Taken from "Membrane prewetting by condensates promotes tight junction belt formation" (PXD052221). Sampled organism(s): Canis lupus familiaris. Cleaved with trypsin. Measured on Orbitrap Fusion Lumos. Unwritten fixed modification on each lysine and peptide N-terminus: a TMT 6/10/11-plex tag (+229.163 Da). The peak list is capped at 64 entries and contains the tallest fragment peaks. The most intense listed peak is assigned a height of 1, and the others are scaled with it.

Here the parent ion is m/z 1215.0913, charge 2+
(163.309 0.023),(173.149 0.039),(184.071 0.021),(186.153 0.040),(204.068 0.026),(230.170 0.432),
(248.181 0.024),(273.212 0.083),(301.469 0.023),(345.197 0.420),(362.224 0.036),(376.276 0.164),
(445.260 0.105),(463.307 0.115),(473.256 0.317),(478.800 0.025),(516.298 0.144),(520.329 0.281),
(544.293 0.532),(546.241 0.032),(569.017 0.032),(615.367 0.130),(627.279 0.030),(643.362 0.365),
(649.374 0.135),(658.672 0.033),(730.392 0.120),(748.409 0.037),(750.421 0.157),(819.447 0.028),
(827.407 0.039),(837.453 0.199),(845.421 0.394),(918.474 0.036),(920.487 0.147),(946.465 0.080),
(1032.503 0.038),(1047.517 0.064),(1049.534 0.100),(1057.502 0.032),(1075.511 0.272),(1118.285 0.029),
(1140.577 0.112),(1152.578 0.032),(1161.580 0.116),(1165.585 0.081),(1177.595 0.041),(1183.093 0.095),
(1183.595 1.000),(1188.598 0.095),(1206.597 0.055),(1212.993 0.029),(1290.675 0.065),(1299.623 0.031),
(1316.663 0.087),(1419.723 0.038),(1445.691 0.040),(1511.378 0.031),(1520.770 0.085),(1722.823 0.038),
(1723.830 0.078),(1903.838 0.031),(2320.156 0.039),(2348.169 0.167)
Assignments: 376.28: y1 +K | 463.31: y2 +S | 520.33: y3 +G | 649.37: y4 +E | 750.42: y5 +T | 837.45: y6 +S | 345.20: b1 +D | 473.26: b2 +Q | 544.29: b3 +A | 643.36: b4 +V | 730.39: b5 +S | 845.42: b6 +D | 946.47: b7 +T | 1075.51: b8 +E | 1188.60: b9 +L | 1316.66: b10 +Q | 1445.69: b11 +E | 819.45: y6-H2O | 920.49: y7-CH4SO | 1049.53: y8-CH4SO | 1177.60: y9-CH4SO | 1290.68: y10-CH4SO | 1419.72: y11-CH4SO | 1520.77: y12-CH4SO | 1722.82: y14-CH4SO | 827.41: b6-H2O | 1057.50: b8-H2O | 1299.62: b10-NH3 | 445.26: a2 | 516.30: a3 | 615.37: a4 | 918.47: a7 | 1047.52: a8 | 1183.09: precursor-CH4SO++ | 230.17: whole tag
Proposed peptides: {"DQAVSDTELQEM(+15.99)STEGSK": "99%"}
Calculated monoisotopic mass: 2428.1681 Da; Mass error: -0.0 ppm; From protein: Clusterin (CLU, P25473); Taxon: Canis lupus; Specificity: one end was not made by the enzyme